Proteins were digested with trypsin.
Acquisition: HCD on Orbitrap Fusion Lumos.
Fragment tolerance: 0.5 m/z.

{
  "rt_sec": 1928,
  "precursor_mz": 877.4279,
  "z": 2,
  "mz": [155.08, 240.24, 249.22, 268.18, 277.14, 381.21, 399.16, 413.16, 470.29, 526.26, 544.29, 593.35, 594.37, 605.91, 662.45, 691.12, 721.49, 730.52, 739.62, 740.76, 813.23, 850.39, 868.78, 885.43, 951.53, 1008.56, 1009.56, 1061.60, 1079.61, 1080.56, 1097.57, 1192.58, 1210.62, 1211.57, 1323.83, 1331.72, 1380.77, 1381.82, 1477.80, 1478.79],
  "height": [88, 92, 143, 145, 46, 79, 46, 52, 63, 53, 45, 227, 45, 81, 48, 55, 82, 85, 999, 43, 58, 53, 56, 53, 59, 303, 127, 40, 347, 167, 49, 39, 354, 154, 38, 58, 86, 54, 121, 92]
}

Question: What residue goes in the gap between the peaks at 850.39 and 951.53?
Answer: Delta = 101.14; match: threonine (T) (residue mass 101.05).

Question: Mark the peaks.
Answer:
* 739.62 = y14^2
* 1210.62 = y11
* 1079.61 = y10
* 1008.56 = y9
* 593.35 = y5
* 1080.56 = y10+i
* 1211.57 = y11+i
* 249.22 = a2
* 1009.56 = y9+i
* 1477.80 = y14
* 1478.79 = y14+i
* 1380.77 = y13
* 730.52 = y14-H2O^2
* 721.49 = y6
* 605.91 = y11^2
* 381.21 = y3
* 951.53 = y8
* 813.23 = y15^2
* 691.12 = y13^2
* 1381.82 = y13+i
* 526.26 = b5-H2O
* 850.39 = y7
* 413.16 = b4-H2O
* 662.45 = y12^2
* 277.14 = b2
* 544.29 = b5
* 594.37 = y5+i
* 1061.60 = y10-H2O
* 1192.58 = y11-H2O
* 1323.83 = y12

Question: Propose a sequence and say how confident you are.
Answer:
1. EFPGIMAGTEKPDYAK, probability 0.99

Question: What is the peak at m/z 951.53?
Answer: mz=951.53; ion=y8; description=the last 8 residues (TEKPDYAK), charge 1+

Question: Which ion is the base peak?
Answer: Ion y14^2 is the peak at m/z 739.62: the last 14 residues (PGIMAGTEKPDYAK), charge 2+.